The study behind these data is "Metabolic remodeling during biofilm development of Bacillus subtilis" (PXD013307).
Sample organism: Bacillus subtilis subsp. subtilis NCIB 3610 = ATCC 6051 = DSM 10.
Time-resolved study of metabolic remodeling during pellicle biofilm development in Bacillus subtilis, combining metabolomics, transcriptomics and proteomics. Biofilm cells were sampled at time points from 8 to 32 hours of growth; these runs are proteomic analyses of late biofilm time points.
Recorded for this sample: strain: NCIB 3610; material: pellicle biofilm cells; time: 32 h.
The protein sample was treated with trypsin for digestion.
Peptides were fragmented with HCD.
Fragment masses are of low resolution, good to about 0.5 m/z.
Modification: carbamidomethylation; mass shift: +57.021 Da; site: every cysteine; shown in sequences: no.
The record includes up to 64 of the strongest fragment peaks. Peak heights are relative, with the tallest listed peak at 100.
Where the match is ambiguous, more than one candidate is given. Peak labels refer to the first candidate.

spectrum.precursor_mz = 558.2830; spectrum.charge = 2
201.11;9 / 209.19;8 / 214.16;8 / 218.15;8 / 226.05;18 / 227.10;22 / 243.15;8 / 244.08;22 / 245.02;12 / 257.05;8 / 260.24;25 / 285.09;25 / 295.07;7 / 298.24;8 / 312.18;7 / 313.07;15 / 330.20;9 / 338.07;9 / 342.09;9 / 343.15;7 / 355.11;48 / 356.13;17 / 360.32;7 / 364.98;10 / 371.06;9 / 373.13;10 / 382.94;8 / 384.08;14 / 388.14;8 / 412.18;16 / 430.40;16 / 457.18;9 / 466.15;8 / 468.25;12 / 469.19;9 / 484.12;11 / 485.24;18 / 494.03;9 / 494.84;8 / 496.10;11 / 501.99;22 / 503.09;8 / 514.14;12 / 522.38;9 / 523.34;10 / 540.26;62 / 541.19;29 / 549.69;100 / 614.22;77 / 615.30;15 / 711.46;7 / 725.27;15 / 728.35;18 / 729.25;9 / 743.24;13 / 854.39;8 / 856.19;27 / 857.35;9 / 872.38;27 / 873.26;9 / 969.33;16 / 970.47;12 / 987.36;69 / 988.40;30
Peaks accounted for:
- 226.05: b_2-H2O
- 227.10: b_2-NH3
- 243.15: y_2-NH3
- 244.08: b_2
- 260.24: y_2
- 355.11: b_3-H2O
- 373.13: b_3
- 388.14: y_3
- 484.12: b_4-H2O
- 614.22: y_5
- 615.30: y_5 isotope
- 725.27: y_6-H2O
- 728.35: b_6
- 729.25: b_6 isotope
- 743.24: y_6
- 856.19: b_7
- 857.35: b_7 isotope
- 872.38: y_7
- 873.26: y_7 isotope
- 969.33: b_8
- 970.47: b_8 isotope
- 987.36: y_8
- 988.40: y_8 isotope
Top candidate: KDEEPEQIK
Certainty: 0.99
Mass error: +0.7 ppm | Backbone bonds with an ion: 7 of 8 | Protein match: NADH dehydrogenase-like protein YumB (yumB, O05267) | Position in protein: 248-256 | Organism: Bacillus subtilis | Precursor neutral mass: 1114.551 Da